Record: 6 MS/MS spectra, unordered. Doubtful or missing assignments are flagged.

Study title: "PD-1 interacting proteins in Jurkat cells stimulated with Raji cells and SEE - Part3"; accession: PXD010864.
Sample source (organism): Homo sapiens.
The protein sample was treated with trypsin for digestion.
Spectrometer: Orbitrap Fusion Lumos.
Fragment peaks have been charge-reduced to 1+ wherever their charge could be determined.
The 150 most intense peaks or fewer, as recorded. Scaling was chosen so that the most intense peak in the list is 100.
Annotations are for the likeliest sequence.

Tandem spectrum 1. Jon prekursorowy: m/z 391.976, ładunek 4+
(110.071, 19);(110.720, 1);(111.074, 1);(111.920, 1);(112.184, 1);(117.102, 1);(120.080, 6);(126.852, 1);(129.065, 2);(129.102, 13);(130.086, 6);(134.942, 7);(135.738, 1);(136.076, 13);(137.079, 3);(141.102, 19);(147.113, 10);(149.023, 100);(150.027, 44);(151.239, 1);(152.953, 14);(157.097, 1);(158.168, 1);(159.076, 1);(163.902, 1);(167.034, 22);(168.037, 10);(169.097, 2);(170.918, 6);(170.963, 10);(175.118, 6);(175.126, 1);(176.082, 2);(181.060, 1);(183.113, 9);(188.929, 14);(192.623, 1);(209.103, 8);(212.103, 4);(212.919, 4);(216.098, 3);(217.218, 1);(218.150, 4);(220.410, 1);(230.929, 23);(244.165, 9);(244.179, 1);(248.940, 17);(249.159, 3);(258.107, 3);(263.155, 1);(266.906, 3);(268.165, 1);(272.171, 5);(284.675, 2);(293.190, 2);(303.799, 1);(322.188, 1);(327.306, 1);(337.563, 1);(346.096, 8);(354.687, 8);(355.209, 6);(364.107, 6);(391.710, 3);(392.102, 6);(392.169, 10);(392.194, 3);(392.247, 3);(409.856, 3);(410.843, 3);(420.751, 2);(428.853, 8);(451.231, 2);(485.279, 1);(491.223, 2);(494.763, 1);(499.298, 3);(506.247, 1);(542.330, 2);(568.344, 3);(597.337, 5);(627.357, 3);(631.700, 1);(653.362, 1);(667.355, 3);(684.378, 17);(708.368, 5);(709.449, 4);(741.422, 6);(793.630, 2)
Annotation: y1 +K 147.11, y2 +A 218.15, y3 +H 355.21, y5 +EL 597.34, b4 542.33, b6 +AQ 741.42, b7++ +V 420.75, y1-H2O 129.10, y1-NH3 130.09, y6-NH3 708.37, y6-NH3++ 354.69, b4-NH3++ 263.16, immonium H 110.07, immonium H M+1 111.07
Putative peptide: (cam)-KKLDAQVQELHAK
Conf.: very weak
Other possibilities: KK(cam)LDAQVQELHAK - very weak; K(cam)KLDAQVQELHAK - very weak; KKLD(cam)AQVQELHAK - very weak
The peaks do not settle the modification site.
Observed mass: 1563.875 Da

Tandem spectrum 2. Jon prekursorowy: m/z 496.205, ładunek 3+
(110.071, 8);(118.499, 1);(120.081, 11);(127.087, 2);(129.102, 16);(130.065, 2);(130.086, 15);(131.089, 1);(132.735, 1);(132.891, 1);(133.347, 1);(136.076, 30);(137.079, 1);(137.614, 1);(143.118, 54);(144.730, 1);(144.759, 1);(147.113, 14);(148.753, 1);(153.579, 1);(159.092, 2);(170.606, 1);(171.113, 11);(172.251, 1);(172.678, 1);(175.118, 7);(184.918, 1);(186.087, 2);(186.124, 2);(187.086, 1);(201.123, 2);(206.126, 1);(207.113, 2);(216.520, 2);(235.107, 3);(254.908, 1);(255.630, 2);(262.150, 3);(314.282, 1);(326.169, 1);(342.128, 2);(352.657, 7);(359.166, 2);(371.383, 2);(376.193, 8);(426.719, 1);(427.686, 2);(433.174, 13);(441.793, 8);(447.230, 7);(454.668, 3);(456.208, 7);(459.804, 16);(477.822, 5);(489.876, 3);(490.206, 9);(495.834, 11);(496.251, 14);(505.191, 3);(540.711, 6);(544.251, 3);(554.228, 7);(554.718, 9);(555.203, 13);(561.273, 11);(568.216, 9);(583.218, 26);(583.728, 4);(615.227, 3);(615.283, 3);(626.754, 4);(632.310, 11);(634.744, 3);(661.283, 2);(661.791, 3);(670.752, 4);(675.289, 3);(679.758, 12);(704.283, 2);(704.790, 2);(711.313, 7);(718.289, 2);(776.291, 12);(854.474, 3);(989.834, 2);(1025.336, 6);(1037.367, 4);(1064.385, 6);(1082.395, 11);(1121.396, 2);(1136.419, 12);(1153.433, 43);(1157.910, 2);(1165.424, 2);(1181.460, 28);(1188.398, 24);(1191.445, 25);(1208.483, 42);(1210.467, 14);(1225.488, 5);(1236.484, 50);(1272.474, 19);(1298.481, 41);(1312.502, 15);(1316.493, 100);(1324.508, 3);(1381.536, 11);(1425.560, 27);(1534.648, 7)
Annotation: y1 +K 147.11, y6 711.31, y9 +AFD(ca) 1082.40, y10 +A 1153.43, y11 +Y 1316.49, b2 +GL 171.11, b7 776.29, b9 +C(cam)T 1037.37, y1-H2O 129.10, y1-NH3 130.09, y9-H2O 1064.39, y10-H2O++ 568.22, y11-H2O 1298.48, b11-H2O 1191.45, a2 143.12, prec-H2O+++ 490.21, int YA-CO 207.11, int YA 235.11, immonium F 120.08, immonium Y 136.08, y1-NH3 M+1 131.09, immonium Y M+1 137.08
Putative peptide: GLYAAFDC(cam)TATMK, carrying a calcium ion in place of two protons (+37.947 Da) at an undetermined site
Conf.: strong
Observed mass: 1485.593 Da

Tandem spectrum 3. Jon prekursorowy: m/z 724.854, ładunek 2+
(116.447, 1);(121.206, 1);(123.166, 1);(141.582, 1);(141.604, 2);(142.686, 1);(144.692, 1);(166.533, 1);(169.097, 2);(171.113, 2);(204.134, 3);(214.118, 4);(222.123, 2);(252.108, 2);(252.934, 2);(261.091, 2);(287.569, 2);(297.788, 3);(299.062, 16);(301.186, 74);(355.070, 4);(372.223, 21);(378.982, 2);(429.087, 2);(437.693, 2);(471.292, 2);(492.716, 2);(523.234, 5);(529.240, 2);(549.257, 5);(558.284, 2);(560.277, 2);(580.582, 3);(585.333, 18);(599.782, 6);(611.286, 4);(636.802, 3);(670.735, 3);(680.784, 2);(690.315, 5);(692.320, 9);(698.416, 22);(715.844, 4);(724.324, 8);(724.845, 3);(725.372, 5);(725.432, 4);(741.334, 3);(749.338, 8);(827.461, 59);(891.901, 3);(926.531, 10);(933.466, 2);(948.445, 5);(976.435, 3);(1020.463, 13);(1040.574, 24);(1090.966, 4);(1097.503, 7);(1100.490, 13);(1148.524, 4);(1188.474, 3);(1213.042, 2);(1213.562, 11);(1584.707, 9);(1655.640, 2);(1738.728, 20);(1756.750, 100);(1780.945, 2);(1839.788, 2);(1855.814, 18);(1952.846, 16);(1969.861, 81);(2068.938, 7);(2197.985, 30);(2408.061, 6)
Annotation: none made
Putative peptide: unknown
Observed mass: 1447.693 Da

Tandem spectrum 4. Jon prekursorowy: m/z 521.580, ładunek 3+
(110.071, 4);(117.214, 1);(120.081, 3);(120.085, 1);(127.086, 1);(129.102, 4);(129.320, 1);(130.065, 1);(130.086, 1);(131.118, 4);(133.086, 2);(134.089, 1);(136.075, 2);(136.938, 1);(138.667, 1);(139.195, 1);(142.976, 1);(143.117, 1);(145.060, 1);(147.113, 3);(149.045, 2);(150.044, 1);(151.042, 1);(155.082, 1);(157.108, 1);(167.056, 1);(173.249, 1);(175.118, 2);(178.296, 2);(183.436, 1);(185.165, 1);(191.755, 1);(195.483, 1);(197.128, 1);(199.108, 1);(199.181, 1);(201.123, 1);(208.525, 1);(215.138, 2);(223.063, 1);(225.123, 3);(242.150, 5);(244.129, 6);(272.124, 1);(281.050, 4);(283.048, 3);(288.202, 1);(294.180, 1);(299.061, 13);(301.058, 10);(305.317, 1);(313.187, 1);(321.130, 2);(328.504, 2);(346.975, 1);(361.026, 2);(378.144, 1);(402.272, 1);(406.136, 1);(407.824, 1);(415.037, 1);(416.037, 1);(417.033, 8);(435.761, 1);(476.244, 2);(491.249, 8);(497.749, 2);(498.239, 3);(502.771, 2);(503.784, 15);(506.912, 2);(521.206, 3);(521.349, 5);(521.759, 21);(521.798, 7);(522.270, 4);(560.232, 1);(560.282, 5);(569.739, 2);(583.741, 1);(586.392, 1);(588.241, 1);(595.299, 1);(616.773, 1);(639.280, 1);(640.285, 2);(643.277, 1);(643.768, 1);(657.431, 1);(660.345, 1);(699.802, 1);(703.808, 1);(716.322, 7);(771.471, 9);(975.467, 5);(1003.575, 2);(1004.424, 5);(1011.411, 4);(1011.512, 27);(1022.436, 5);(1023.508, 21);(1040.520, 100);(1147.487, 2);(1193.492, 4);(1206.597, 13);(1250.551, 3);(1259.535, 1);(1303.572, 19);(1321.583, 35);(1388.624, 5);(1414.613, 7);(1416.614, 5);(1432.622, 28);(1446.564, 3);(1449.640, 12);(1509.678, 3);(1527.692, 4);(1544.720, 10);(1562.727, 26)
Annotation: y1 +K 147.11, y8 1022.44, y10 +LD 1250.55, y11 +A 1321.58, y12 +Q 1449.64, b2 +LQ 242.15, b3 +A 313.19, b12 1416.61, y1-H2O 129.10, y1-NH3 130.09, y8-H2O 1004.42, y9-H2O++ 560.23, y10-H2O++ 616.77, y11-H2O 1303.57, y12-NH3 1432.62, y12-H2O++ 716.32, b2-NH3 225.12, b12-H2O++ 699.80, a12 1388.62, prec 1562.73, immonium H 110.07
Putative peptide: LQALDTGWNELHK and a calcium ion in place of two protons (+37.947 Da), position not fixed by the fragments
Conf.: weak
Observed mass: 1561.718 Da

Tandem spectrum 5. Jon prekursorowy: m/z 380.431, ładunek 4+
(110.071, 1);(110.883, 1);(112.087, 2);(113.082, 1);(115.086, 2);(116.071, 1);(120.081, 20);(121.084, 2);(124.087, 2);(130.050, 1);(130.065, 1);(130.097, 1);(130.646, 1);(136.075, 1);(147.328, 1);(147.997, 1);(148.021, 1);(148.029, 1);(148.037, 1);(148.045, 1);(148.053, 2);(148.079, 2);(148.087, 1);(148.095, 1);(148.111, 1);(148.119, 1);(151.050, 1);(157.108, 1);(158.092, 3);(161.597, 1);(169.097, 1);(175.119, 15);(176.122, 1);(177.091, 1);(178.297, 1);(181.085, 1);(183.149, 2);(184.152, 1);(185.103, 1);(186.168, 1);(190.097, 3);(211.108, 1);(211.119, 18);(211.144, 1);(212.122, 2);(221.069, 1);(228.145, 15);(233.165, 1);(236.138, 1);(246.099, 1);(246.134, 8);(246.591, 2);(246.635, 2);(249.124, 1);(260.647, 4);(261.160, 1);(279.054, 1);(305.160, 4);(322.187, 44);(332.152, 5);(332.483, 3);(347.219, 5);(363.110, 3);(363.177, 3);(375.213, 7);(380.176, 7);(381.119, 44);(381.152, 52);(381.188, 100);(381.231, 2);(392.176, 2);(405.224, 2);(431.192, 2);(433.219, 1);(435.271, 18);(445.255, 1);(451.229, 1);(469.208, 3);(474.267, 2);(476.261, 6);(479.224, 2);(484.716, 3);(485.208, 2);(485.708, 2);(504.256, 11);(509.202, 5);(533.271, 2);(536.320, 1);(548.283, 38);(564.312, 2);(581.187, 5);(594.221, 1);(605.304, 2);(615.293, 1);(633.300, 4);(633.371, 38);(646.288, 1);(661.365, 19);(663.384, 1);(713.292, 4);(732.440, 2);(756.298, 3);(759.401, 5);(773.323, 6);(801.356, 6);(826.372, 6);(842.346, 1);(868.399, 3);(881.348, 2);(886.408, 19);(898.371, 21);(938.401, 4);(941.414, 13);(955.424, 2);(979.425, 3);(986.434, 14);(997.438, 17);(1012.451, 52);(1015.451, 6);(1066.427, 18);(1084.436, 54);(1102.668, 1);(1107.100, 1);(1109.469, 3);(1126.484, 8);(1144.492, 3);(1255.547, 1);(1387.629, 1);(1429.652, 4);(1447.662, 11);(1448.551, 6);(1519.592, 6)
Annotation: none made
Putative peptide: none found
Observed mass: 1517.695 Da

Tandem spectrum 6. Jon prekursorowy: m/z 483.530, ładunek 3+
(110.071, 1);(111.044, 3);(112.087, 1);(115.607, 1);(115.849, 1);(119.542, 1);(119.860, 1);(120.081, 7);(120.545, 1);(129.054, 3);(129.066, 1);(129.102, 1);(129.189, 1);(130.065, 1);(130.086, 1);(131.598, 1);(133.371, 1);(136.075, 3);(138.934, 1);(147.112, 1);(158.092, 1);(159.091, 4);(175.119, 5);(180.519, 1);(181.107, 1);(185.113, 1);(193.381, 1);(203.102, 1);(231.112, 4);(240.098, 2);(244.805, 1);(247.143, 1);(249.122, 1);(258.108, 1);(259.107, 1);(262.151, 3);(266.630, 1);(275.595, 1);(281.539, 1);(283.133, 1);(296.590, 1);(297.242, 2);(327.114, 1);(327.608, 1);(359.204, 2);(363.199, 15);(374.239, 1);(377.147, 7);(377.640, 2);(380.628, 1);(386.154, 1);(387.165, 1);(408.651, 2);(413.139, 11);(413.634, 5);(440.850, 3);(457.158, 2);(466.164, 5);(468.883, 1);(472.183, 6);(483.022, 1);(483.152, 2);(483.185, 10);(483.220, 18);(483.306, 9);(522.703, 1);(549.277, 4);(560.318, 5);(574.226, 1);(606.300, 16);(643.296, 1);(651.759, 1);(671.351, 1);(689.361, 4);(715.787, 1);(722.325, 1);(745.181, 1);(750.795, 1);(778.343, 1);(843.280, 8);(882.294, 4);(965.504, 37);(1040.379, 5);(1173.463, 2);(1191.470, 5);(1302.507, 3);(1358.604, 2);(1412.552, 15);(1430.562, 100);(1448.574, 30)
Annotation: y1 +R 175.12, y2 +S 262.15, y3 +T 363.20, y4 +W 549.28, y5 +G 606.30, y7++ +GD(ca) 408.65, y8++ +D 466.16, y9++ +L 522.70, y10 +F 1191.47, b2 +EQ 258.11, b7 843.28, y1-NH3 158.09, y4-NH3++ 266.63, y8-H2O++ 457.16, y10-H2O 1173.46, y11-NH3 1302.51, y11-NH3++ 651.76, b2-H2O 240.10, b3-H2O 387.17, b8-H2O 882.29, prec 1448.57, immonium R-NH3 112.09, immonium F 120.08, immonium W 159.09
Putative peptide: EQFLDGDGWTSR and a calcium ion in place of two protons (+37.947 Da), position not fixed by the fragments
Conf.: strong
Observed mass: 1447.568 Da